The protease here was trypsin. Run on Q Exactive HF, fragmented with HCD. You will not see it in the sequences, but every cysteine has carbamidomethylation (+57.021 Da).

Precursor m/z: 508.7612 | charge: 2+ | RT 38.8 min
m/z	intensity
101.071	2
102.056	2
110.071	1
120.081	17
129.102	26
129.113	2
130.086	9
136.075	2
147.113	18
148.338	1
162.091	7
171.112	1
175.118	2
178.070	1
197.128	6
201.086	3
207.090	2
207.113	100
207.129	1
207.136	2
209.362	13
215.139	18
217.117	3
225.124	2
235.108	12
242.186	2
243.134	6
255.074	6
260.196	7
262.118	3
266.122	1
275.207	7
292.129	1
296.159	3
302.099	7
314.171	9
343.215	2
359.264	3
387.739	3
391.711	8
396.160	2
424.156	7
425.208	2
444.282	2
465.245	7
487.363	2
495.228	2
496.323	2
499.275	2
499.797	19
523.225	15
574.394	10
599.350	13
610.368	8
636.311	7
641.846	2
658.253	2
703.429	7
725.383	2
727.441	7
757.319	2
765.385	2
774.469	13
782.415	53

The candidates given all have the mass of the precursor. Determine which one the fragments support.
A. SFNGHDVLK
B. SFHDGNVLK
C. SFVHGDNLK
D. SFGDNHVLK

Selected: D, SFGDNHVLK.

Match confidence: firm, 99%
Fragment annotation: 110.071 immonium H, 120.081 immonium F, 129.102 y1-H2O, 130.086 y1-NH3, 147.113 y1, 207.113 a2, 235.108 b2, 242.186 y2-H2O, 260.196 y2, 292.129 b3, 359.264 y3, 391.711 y7++, 424.156 GDNH internal, 465.245 y8++, 496.323 y4, 610.368 y5, 658.253 b6, 757.319 b7, 765.385 y7-NH3, 782.415 y7
Probably mixed in: ELAESVIKK [z=2] - 243.134 b2, 275.207 y2, 314.171 b3, 487.363 y4, 574.394 y5, 703.429 y6, 774.469 y7